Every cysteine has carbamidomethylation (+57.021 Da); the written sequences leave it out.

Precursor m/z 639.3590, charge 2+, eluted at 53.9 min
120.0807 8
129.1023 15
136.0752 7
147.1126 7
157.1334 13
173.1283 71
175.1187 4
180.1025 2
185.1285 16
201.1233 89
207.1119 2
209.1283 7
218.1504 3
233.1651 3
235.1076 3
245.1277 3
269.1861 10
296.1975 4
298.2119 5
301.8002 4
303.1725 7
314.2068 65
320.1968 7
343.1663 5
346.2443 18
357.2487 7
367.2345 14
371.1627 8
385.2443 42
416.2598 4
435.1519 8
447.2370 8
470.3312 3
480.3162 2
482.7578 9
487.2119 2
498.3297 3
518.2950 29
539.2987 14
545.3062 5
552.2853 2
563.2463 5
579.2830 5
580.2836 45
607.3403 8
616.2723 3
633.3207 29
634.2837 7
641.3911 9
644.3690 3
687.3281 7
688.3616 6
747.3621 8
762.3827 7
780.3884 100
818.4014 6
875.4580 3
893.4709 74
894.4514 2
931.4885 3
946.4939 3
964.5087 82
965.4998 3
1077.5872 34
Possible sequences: {"SLLAIFDGDKAK": "99%"}
Modified residues: none
Mass error: +0.6 ppm
Backbone bonds with an ion: 9 of 11
Protein match: Adenylate kinase (ADK1, A0A8S9A1C4)
Protein positions: 248-259
Organism: Sordaria macrospora
Measured neutral mass: 1276.703 Da
Annotated peaks: {"120.0807": "immonium F", "129.1023": "y1-H2O", "147.1126": "y1", "157.1334": "LA-CO internal", "173.1283": "a2", "185.1285": "LA internal", "201.1233": "b2", "218.1504": "y2", "296.1975": "b3-H2O", "298.2119": "LLA internal", "314.2068": "b3", "346.2443": "y3", "357.2487": "a4", "367.2345": "b4-H2O", "385.2443": "b4", "435.1519": "FDGD internal", "447.2370": "y8(2+)", "470.3312": "a5", "480.3162": "b5-H2O", "482.7578": "y9(2+)", "498.3297": "b5", "518.2950": "y5", "539.2987": "y10(2+)", "633.3207": "y6", "762.3827": "y7-H2O", "780.3884": "y7", "875.4580": "y8-H2O", "893.4709": "y8", "946.4939": "y9-H2O", "964.5087": "y9", "1077.5872": "y10"}

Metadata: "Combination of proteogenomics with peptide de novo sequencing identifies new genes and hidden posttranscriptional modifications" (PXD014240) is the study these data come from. The biological material was derived from Sordaria macrospora. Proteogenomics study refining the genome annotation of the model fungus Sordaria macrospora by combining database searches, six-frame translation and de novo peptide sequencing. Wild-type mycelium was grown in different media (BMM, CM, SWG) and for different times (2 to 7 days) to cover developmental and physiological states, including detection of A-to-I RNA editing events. Sample conditions: strain: R19027 (wild type); genotype: wild type; genome: PRJNA391581; material: mycelium; time: 7 days; medium: BMM liquid medium; method: trypsin digestion, pH 8. enzyme=trypsin.